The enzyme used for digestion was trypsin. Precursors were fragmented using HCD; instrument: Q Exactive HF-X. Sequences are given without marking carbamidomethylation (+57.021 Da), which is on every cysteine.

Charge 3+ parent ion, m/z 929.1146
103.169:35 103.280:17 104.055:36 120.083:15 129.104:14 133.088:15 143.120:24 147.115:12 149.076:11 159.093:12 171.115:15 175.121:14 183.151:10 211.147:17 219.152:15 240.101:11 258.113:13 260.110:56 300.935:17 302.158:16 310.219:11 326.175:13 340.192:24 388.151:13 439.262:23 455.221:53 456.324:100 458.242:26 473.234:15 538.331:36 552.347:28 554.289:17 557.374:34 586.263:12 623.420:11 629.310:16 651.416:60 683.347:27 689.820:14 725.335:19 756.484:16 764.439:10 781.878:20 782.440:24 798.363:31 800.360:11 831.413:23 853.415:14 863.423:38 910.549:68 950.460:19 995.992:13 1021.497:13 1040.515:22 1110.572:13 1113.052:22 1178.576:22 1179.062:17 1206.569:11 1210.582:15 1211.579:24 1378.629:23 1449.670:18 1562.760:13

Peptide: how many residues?
Residues: 27.

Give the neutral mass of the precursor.
2784.322 Da, the result of (m/z minus 1.00728) times 3.

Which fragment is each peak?
175.121 (y1); 458.242 (y4); 629.310 (y6); 863.423 (y8); 950.460 (y9); 1021.497 (y10); 1206.569 (y12); 1378.629 (y14); 689.820 (y14²⁺); 1449.670 (y15); 725.335 (y15²⁺); 1562.760 (y16); 781.878 (y16²⁺); 831.413 (y17²⁺); 995.992 (y20²⁺); 1113.052 (y22²⁺); 1178.576 (y23²⁺); 171.115 (b2); 302.158 (b3); 143.120 (a2); 104.055 (imm. M); 120.083 (imm. F)

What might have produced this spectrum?
GIMQMSFDTIVLAGDNAASPHGNPGER
Match probability: 0.90

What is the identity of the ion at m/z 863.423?
mz=863.423; ion=y8; description=the last 8 residues (PHGNPGER), charge 1+

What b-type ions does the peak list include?
b2 and b3.

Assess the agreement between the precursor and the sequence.
Using the theoretical m/z of 929.1059, one obtains an error of +9.3 ppm.